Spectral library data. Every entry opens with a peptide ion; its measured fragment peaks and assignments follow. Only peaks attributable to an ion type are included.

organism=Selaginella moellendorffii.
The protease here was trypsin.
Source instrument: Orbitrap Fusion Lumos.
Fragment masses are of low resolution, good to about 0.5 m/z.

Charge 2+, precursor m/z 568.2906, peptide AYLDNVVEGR
232.16 8 y2
235.14 19 b2
348.27 11 b3
361.30 25 y3
460.35 81 y4
461.38 11 y4 isotope
463.34 8 b4
559.20 70 p-H2O^2
673.55 23 y6
674.53 12 y6 isotope
676.53 42 b6
677.64 12 b6 isotope
758.51 17 b7-NH3
775.57 11 b7
788.58 63 y7
789.66 19 y7 isotope
887.65 9 b8-NH3
888.66 5 b8-NH3 isotope
901.63 100 y8
902.67 35 y8 isotope
904.67 13 b8
905.65 9 b8 isotope
Reliability: 99%

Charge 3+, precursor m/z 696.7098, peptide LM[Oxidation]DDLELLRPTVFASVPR
558.47 6 b9^2
565.57 14 y10^2
622.34 13 y11^2
669.44 9 y12-H2O^2
678.64 38 y12^2
742.98 14 y13^2
799.58 6 y14^2
857.10 5 y15^2
914.94 100 y16^2
988.20 8 y17^2
Reliability: 99%